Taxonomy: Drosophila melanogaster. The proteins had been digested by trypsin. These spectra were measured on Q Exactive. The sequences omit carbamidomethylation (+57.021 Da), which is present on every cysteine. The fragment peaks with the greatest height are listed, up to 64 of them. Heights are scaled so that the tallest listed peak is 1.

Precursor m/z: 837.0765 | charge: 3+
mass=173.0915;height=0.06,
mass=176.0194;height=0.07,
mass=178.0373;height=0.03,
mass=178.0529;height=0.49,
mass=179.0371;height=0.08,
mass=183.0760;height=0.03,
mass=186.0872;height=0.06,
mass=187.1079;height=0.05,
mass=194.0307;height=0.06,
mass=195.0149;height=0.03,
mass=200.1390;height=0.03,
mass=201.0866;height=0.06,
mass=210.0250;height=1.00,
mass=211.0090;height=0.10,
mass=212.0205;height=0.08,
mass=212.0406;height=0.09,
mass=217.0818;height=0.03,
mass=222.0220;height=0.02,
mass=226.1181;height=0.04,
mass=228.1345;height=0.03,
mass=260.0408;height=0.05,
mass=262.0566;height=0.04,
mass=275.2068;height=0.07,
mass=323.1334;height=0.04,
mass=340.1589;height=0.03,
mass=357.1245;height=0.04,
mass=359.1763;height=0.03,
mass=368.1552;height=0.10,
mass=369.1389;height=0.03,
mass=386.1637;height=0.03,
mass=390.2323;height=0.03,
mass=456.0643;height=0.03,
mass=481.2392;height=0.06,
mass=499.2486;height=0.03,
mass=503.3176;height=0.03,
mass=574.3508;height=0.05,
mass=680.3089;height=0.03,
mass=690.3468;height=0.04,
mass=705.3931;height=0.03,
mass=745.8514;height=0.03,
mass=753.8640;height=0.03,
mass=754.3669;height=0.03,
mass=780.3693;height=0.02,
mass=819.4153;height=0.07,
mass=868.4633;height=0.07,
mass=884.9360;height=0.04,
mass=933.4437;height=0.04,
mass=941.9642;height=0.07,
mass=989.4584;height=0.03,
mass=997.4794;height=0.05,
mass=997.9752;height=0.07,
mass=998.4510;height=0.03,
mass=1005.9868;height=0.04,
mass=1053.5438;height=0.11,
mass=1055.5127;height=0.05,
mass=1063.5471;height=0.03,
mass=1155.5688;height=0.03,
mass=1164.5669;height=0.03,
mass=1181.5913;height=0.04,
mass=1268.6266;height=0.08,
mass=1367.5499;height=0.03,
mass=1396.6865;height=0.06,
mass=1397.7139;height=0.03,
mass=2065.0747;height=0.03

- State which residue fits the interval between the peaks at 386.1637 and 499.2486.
  It works out to 113.0849, which fits leucine or isoleucine (L/I) (residue mass 113.0841).

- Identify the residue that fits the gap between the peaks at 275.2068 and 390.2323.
  It works out to 115.0255, which fits aspartate (D) (residue mass 115.0269).

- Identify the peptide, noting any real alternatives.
  EAANLQNMLQQSQGQYMALDKK [0.99]

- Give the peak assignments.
  173.0915 is a2, 183.0760 is b2-H2O, 187.1079 is y3-NH3 2+, 201.0866 is b2, 275.2068 is y2, 359.1763 is internal NML, 368.1552 is b4-H2O, 369.1389 is b4-NH3, 386.1637 is b4, 390.2323 is y3, 481.2392 is b5-H2O, 499.2486 is b5, 503.3176 is y4, 574.3508 is y5, 705.3931 is y6, 753.8640 is y13-H2O 2+, 754.3669 is y13-NH3 2+, 819.4153 is y14 2+, 868.4633 is y7, 884.9360 is y15 2+, 933.4437 is y16-NH3 2+, 941.9642 is y16 2+, 997.4794 is y17-NH3 2+, 997.9752 is y17-NH3 2+ M+1, 1005.9868 is y17 2+, 1053.5438 is y9, 1164.5669 is y10-NH3, 1181.5913 is y10, 1268.6266 is y11, 1396.6865 is y12

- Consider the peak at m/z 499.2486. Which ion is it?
  That peak, m/z 499.2486, is b5: the first 5 residues (EAANL), charge 1+.

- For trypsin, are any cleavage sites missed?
  1, after K21.

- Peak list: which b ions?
  b2, b4 and b5.

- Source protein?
  Neurabin-1 (Spn, M9NFI9), residues 1484 to 1505 (shared; other genes: 1).